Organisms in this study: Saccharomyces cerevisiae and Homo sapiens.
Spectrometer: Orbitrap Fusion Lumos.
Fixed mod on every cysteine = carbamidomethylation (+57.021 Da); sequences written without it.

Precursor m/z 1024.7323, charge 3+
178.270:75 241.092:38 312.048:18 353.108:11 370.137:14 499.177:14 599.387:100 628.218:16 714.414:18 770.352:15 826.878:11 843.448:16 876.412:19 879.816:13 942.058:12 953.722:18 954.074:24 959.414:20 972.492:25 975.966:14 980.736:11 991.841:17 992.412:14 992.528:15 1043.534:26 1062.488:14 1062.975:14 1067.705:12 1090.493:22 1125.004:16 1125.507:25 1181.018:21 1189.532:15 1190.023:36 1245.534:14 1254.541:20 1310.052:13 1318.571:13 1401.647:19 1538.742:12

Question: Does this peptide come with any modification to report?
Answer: Affirmative: phosphorylation on S1 and phosphorylation on S7.

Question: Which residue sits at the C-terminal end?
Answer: Arginine (R).

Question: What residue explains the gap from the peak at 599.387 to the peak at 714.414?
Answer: The residue matching the gap of 115.027 is aspartate (D), residue mass 115.027.

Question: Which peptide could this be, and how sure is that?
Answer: S(+79.97)GNEEES(+79.97)GNEQVNHNDEAEEDPLLTR (99%)

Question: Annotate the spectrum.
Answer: 599.387: y5; 241.092: b3-H3PO4; 1190.023: y21-H3PO4 2+ 13C; 1043.534: y9; 1125.507: y20-H3PO4 2+ 13C; 972.492: y8; 1090.493: y19 2+; 876.412: y15 2+; 1401.647: y12; 714.414: y6; 843.448: y7; 628.218: b6-H3PO4; 1125.004: y20-H3PO4 2+; 1189.532: y21-H3PO4 2+; 370.137: b4-H3PO4; 499.177: b5-H3PO4; 1318.571: y23-H3PO4 2+; 826.878: y14 2+